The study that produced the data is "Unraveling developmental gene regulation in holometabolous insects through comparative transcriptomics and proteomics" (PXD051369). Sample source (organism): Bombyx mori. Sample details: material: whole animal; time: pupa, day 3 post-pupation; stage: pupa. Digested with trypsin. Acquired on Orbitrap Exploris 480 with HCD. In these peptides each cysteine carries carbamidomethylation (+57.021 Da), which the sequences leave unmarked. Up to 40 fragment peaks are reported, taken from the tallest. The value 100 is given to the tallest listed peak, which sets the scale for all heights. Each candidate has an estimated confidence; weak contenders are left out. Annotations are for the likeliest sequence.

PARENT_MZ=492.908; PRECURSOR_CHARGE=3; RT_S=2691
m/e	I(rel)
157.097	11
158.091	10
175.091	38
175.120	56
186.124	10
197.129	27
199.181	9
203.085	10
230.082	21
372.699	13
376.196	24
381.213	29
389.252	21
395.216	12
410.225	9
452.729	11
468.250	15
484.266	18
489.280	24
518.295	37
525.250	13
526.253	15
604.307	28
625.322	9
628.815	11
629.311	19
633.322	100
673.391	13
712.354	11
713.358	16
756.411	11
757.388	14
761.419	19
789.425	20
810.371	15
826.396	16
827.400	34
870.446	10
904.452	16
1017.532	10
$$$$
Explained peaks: {"158.091": "y1-NH3", "175.091": "a2", "175.120": "y1", "203.085": "b2", "376.196": "y4", "395.216": "y8 2+", "452.729": "y9 2+", "489.280": "y5", "604.307": "y6", "628.815": "y12-H2O 2+", "629.311": "y12-NH3 2+", "789.425": "y8", "904.452": "y9", "1017.532": "y10"}
Peptide call: AMQELDGKDLGGSR (confidence 99%)
Formula: C59H101N19O23S
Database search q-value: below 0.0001
Neutral mass: 1475.702 Da
Stretches of unproven order: A1-M2, Q3-E4, G7-K8, G11-S13